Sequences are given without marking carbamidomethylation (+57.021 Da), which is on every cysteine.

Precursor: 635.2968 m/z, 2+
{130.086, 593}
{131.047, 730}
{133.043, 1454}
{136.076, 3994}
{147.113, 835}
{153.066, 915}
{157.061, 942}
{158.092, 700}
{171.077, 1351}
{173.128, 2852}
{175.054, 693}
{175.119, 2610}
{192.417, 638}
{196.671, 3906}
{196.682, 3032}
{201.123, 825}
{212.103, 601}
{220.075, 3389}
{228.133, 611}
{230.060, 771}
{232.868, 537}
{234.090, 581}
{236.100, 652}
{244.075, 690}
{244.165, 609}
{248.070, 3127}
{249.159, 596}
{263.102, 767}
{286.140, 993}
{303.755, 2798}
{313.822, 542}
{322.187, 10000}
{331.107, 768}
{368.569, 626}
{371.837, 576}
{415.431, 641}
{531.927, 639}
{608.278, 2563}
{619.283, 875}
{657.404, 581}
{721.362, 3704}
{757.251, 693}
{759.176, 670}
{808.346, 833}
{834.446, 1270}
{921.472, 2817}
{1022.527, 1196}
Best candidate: CSTSLLNGDFR (99%)
Mass error: -2.3 ppm; Intensity explained: 55%; Bond coverage: 7 of 10; Protein match: Inter-alpha-trypsin inhibitor heavy chain H1 (ITIH1, A0A9L0S1S1); Position in protein: 246-256; Neutral mass: 1268.579 Da; Residues whose order the peaks leave open: C1-S2, N7-D9
Ions assigned:
{130.086, 593} (unassigned)
{131.047, 730} (unassigned)
{133.043, 1454} (a1)
{136.076, 3994} (unassigned)
{147.113, 835} (unassigned)
{153.066, 915} (unassigned)
{157.061, 942} (unassigned)
{158.092, 700} (y1-NH3)
{171.077, 1351} (unassigned)
{173.128, 2852} (internal SL-CO)
{175.054, 693} (unassigned)
{175.119, 2610} (y1)
{192.417, 638} (unassigned)
{196.671, 3906} (unassigned)
{196.682, 3032} (unassigned)
{201.123, 825} (internal SL)
{212.103, 601} (unassigned)
{220.075, 3389} (a2)
{228.133, 611} (internal LN)
{230.060, 771} (b2-H2O)
{232.868, 537} (unassigned)
{234.090, 581} (unassigned)
{236.100, 652} (unassigned)
{244.075, 690} (unassigned)
{244.165, 609} (unassigned)
{248.070, 3127} (b2)
{249.159, 596} (unassigned)
{263.102, 767} (internal DF)
{286.140, 993} (unassigned)
{303.755, 2798} (unassigned)
{313.822, 542} (unassigned)
{322.187, 10000} (y2)
{331.107, 768} (b3-H2O)
{368.569, 626} (unassigned)
{371.837, 576} (unassigned)
{415.431, 641} (unassigned)
{531.927, 639} (unassigned)
{608.278, 2563} (y5)
{619.283, 875} (unassigned)
{657.404, 581} (unassigned)
{721.362, 3704} (y6)
{757.251, 693} (unassigned)
{759.176, 670} (unassigned)
{808.346, 833} (unassigned)
{834.446, 1270} (y7)
{921.472, 2817} (y8)
{1022.527, 1196} (y9)

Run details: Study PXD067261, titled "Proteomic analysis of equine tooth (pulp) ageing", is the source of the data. Source organism: Equus caballus. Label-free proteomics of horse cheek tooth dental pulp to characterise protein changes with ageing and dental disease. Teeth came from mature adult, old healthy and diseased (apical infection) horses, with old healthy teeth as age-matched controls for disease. Protein cleavage by trypsin. These spectra were measured on Q Exactive HF.